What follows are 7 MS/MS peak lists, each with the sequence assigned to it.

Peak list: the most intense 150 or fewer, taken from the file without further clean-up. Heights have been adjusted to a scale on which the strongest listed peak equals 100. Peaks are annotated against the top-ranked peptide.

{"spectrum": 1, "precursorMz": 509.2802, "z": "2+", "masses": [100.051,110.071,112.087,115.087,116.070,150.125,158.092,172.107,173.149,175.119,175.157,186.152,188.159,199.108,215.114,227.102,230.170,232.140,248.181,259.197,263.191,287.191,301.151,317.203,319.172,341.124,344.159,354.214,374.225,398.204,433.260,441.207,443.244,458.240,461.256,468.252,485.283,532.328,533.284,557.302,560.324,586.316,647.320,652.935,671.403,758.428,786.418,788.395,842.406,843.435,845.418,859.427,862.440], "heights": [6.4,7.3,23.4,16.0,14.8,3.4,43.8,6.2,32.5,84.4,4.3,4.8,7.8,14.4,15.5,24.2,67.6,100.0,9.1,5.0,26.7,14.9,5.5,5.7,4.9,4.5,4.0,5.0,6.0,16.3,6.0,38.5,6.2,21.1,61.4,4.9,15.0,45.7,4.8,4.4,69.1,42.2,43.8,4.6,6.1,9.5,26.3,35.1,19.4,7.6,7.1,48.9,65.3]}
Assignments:
ion	m/z
y1 +R	175.119
y2 +G	232.140
y4 +PE	458.240
y5 +V	557.302
b1 +(+229.16)-G	287.191
b2 +S	374.225
b3 +S	461.256
b4 +V	560.324
b6 +PE	786.418
b7 +G	843.435
y1-NH3	158.092
y2-NH3	215.114
y3-NH3	344.159
y4-NH3	441.207
b3-H2O	443.244
a1	259.197
a3	433.260
a4	532.328
a6	758.428
internal PE-CO	199.108
internal PE	227.102
immonium R-NH3	112.087
tag ion	230.170
Candidates, best first: {"(+229.16)-GSSVPEGR": "98%"}

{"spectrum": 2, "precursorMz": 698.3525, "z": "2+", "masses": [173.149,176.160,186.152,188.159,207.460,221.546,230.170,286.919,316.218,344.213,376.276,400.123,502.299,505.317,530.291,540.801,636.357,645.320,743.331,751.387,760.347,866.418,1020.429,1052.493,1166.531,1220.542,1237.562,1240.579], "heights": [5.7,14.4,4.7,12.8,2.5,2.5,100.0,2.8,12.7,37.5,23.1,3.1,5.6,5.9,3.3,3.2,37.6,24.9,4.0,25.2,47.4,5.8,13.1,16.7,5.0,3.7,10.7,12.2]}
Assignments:
ion	m/z
y1 +K(+229.16)	376.276
y2 +E	505.317
y3 +M	636.357
y4 +D	751.387
y5 +D	866.418
y6 +W	1052.493
b1 +(+229.16)-N	344.213
b2 +W	530.291
b3 +D	645.320
b4 +D	760.347
b6 +ME	1020.429
a1	316.218
a2	502.299
tag ion	230.170
Candidates, best first: {"(+229.16)-NWDDMEK(+229.16)": "99%"}

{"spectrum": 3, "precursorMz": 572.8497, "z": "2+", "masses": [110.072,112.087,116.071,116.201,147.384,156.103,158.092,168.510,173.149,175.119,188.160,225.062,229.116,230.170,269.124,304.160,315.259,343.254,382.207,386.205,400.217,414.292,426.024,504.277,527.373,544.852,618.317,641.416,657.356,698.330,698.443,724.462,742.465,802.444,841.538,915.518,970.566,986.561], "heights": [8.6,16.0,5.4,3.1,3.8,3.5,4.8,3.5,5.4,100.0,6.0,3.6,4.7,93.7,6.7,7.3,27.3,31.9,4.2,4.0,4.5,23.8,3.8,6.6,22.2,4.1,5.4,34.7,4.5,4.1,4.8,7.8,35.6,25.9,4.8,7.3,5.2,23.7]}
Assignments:
ion	m/z
y1 +R	175.119
y2 +E	304.160
y4 +TV	504.277
y5 +N	618.317
y7 +AL	802.444
b1 +(+229.16)-I	343.254
b2 +A	414.292
b3 +L	527.373
b4 +N	641.416
b5 +T	742.465
b6 +V	841.538
b7 +E	970.566
y1-NH3	158.092
y3-NH3	386.205
b5-H2O	724.462
a1	315.259
internal VE	229.116
internal ALNT	400.217
immonium R-NH3	112.087
tag ion	230.170
Candidates, best first: {"(+229.16)-IALNTVER": "99%"}

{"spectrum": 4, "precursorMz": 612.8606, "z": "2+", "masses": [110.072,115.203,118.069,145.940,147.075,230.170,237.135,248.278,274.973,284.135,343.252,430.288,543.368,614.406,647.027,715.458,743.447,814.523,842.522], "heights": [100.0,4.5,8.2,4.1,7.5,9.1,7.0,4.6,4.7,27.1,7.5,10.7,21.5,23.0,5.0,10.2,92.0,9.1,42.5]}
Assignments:
ion	m/z
y1 +Q	147.075
y2 +H	284.135
b1 +(+229.16)-L	343.252
b2 +S	430.288
b3 +I	543.368
b5 +AE	743.447
b6 +V	842.522
a6	814.523
internal VH	237.135
immonium H	110.072
tag ion	230.170
Candidates, best first: {"(+229.16)-LSIAEVVHQ": "99%"}

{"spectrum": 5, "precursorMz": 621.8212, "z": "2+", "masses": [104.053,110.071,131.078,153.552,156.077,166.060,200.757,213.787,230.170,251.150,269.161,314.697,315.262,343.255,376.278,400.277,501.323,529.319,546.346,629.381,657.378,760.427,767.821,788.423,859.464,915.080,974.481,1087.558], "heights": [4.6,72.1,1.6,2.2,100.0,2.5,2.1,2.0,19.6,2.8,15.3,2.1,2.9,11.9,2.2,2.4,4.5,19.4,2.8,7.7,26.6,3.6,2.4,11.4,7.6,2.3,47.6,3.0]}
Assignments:
ion	m/z
y1 +H	156.077
y2 +L	269.161
b1 +(+229.16)-L	343.255
b2 +G	400.277
b3 +E	529.319
b4 +Q	657.378
b5 +M	788.423
b6 +A	859.464
b7 +D	974.481
b8 +L	1087.558
y2-H2O	251.150
a1	315.262
a3	501.323
a4	629.381
a5	760.427
immonium M	104.053
immonium H	110.071
tag ion	230.170
Candidates, best first: {"(+229.16)-LGEQMADLH": "99%"}

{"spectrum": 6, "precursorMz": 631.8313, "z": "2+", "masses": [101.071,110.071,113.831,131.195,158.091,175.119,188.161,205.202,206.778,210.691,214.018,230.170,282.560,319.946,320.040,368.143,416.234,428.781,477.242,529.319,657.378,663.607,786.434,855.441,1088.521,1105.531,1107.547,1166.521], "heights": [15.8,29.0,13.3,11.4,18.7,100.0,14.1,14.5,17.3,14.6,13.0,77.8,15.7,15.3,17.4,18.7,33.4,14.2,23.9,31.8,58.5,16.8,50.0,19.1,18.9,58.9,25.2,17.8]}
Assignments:
ion	m/z
y1 +R	175.119
y4 +SQS	477.242
b2 +(+229.16)-GE	416.234
b3 +L	529.319
b4 +Q	657.378
y1-NH3	158.091
b6-H2O	855.441
immonium Q	101.071
tag ion	230.170
Candidates, best first: {"(+229.16)-GELQESQSR": "99%"}

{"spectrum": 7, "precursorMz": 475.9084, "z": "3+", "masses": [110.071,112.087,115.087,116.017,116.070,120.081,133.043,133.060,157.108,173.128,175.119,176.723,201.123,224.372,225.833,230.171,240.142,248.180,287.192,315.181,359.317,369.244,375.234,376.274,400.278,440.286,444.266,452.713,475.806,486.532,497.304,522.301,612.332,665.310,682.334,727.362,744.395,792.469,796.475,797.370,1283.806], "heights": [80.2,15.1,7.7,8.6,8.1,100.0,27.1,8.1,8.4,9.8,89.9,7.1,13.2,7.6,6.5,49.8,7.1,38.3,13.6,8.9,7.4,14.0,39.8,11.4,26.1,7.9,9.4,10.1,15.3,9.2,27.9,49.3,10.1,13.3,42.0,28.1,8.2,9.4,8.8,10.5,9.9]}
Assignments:
ion	m/z
y1 +R	175.119
y3 +SL	375.234
y4 +F	522.301
y5 +C(+57.02)	682.334
y6 +D	797.370
b4^2+	315.181
b5 +D	744.395
b6^2+ +C(+57.02)	452.713
y1-H2O	157.108
y5-NH3	665.310
b2-NH3	440.286
b3-NH3	497.304
b4-NH3	612.332
b5-NH3	727.362
internal SL-CO	173.128
internal SL	201.123
immonium R-NH3	112.087
immonium F	120.081
immonium C(cam)	133.043
tag ion	230.171
Candidates, best first: {"(+229.16)-RAGDDC(+57.02)FSLR": "99%"}

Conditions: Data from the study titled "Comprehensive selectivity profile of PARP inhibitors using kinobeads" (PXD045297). The sample analysed here came from Homo sapiens. Kinobeads competition pull-down with PARP inhibitors (olaparib, talazoparib, niraparib) in a lysate mix of human cell lines and placenta, in a 9-point dose-response with TMT quantification. The aim is to find kinase off-targets of each inhibitor. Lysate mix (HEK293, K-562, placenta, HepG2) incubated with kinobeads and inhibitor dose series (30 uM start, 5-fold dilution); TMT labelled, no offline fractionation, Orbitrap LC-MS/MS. Proteins were proteolysed with trypsin.